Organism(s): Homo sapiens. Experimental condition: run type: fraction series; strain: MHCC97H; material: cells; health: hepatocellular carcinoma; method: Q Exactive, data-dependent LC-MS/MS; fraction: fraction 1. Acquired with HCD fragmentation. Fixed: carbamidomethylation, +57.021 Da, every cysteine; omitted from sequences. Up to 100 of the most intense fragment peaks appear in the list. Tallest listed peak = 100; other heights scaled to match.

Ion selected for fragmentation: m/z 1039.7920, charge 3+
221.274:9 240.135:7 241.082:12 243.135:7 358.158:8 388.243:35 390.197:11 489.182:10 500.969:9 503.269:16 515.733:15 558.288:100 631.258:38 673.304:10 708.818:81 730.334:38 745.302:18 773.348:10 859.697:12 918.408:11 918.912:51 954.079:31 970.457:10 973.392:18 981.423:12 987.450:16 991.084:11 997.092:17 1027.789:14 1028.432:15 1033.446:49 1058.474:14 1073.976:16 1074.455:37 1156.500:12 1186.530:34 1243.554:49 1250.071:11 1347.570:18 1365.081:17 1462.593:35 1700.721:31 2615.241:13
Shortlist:
1. KEEEDNPKGEGTEQEPSTTPEADDDGRR as its M+1 isotope | high
Calculated monoisotopic mass: 3115.3450 Da
Explained intensity: 49%
Bonds covered: 9 of 27
From protein: Cleavage and polyadenylation specificity factor subunit 1 (CPSF1, Q10570)
Organism: Homo sapiens
Precursor neutral mass: 3116.354 Da (M+1 peak)
Fragment assignments: 240.135 (b2-H2O), 243.135 (y4-H2O++), 358.158 (y6-H2O++), 388.243 (y3), 503.269 (y4), 515.733 (y9++), 631.258 (b5), 708.818 (y13++), 745.302 (b6), 773.348 (y14++), 970.457 (b8), 1033.446 (parent-H2O+++), 1073.976 (y20++), 1156.500 (b10), 1186.530 (y22++), 1243.554 (y23++), 1365.081 (b25++), 1462.593 (b27-H2O++), 1700.721 (b15)